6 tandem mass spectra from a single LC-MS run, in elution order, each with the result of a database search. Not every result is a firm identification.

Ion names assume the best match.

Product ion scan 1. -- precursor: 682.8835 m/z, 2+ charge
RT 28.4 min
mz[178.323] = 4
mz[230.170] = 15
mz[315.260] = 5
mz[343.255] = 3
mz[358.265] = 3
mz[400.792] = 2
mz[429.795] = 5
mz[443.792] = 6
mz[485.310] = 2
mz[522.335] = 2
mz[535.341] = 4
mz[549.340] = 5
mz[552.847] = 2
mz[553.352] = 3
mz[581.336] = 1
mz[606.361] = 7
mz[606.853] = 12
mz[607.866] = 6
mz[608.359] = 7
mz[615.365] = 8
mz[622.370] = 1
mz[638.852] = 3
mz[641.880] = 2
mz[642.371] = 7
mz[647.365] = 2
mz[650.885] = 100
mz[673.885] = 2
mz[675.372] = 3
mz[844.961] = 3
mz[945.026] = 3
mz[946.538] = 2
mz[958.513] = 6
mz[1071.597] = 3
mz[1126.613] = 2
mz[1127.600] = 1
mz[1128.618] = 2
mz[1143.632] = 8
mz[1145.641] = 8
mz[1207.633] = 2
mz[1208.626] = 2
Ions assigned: none
Likeliest peptide: unidentified

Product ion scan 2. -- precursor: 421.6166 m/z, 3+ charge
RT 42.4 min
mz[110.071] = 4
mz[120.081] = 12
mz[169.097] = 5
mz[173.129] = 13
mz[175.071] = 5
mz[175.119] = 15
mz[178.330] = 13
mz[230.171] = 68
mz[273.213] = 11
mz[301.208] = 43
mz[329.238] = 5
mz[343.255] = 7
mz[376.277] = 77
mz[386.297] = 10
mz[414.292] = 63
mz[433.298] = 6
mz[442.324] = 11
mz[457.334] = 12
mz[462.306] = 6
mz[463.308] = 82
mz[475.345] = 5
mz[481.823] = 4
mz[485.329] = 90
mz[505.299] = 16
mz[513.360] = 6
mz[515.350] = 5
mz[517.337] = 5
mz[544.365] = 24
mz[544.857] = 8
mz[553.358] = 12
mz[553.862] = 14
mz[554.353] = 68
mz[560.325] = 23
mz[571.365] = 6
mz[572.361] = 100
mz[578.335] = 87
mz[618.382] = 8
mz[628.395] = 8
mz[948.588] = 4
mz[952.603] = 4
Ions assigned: [(175.12, "y1"), (481.82, "y6^2"), (301.21, "b1"), (505.30, "b3"), (618.38, "b4"), (515.35, "y2-17"), (273.21, "a1"), (120.08, "Imm-F"), (230.17, "cleaved tag")]
Likeliest peptide: [+229.1629]-AFGILK[+229.1629]R
Certainty: more likely than not, 65%

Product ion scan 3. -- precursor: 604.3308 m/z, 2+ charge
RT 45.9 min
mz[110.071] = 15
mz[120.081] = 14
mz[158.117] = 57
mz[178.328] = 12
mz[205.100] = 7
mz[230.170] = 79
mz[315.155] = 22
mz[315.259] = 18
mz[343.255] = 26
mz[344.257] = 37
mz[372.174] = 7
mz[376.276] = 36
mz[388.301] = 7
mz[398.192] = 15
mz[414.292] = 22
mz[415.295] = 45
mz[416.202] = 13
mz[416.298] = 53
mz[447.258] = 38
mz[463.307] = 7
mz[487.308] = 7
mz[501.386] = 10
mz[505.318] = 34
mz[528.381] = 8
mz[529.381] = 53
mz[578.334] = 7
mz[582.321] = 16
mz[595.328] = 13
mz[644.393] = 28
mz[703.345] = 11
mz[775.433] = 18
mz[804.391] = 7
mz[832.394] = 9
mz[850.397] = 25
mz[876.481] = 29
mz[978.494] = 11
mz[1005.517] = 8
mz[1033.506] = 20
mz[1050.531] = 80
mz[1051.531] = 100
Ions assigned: none
Likeliest peptide: none found

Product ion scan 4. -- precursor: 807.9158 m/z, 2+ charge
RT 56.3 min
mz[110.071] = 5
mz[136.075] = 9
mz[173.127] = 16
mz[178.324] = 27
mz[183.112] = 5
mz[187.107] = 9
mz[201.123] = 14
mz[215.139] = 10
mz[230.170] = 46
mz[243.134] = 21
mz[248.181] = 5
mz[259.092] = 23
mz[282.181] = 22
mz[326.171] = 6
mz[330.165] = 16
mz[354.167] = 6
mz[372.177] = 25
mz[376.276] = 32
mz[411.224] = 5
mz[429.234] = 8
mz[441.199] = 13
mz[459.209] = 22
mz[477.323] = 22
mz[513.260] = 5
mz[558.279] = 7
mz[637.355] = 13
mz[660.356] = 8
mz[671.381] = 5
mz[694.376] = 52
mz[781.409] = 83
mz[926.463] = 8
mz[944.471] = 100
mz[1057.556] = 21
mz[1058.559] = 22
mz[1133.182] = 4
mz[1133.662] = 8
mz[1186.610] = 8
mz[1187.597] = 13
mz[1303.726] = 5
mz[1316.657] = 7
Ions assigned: none
Likeliest peptide: no confident match

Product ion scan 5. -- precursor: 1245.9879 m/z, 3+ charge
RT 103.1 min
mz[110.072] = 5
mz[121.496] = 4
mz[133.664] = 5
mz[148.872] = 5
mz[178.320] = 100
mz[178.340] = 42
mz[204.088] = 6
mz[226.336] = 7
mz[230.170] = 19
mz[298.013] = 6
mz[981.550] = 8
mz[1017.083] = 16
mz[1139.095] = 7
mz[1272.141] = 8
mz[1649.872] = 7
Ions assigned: none
Likeliest peptide: no peptide assigned

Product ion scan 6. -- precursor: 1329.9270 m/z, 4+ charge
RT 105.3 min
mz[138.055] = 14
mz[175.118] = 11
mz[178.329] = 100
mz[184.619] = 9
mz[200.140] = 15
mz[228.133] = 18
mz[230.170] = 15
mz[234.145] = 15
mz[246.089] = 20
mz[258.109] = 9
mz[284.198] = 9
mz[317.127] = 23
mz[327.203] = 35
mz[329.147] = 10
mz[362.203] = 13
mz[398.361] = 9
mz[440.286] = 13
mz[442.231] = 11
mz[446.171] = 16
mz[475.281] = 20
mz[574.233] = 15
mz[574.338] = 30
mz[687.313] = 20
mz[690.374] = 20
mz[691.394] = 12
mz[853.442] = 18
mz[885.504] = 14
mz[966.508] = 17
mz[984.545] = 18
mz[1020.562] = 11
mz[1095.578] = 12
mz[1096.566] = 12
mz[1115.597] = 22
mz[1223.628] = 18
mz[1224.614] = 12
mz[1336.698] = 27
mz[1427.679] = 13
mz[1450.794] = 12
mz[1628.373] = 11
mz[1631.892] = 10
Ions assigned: none
Likeliest peptide: not identified

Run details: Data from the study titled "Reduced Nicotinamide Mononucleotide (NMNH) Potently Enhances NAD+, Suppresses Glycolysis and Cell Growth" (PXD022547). The sample was sourced from Homo sapiens. Conditions of this sample: material: cultured cells. The protease here was trypsin. The peptide ions were fragmented by HCD; the mass spectrometer was Orbitrap Fusion Lumos.